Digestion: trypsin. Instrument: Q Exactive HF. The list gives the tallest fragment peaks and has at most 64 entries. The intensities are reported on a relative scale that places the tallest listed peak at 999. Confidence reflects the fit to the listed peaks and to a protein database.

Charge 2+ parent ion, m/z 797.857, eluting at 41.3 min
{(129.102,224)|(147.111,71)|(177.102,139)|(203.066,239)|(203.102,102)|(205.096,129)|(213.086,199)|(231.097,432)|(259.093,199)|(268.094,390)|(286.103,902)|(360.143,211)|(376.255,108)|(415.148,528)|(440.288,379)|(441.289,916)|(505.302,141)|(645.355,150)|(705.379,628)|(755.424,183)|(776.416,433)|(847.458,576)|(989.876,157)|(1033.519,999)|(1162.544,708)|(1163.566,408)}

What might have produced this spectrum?
DSTEEGEAAAEETKK (almost certain, 99%)

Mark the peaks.
1033.519 = y_10, 286.103 = b_3-H2O, 1162.544 = y_11, 705.379 = y_6, 847.458 = y_8, 415.148 = b_4-H2O, 776.416 = y_7, 231.097 = int. TE, 203.066 = b_2, 129.102 = y_1-H2O, 360.143 = int. TEE, 259.093 = int. EE, 213.086 = int. TE-H2O, 505.302 = y_4, 376.255 = y_3, 203.102 = int. TE-CO, 147.111 = y_1

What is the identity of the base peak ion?
Identity of m/z 1033.519: y_10 - the last 10 residues (GEAAAEETKK), charge 1+.

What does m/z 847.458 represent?
The signal at m/z 847.458 corresponds to y_8, namely the last 8 residues (AAAEETKK), charge 1+.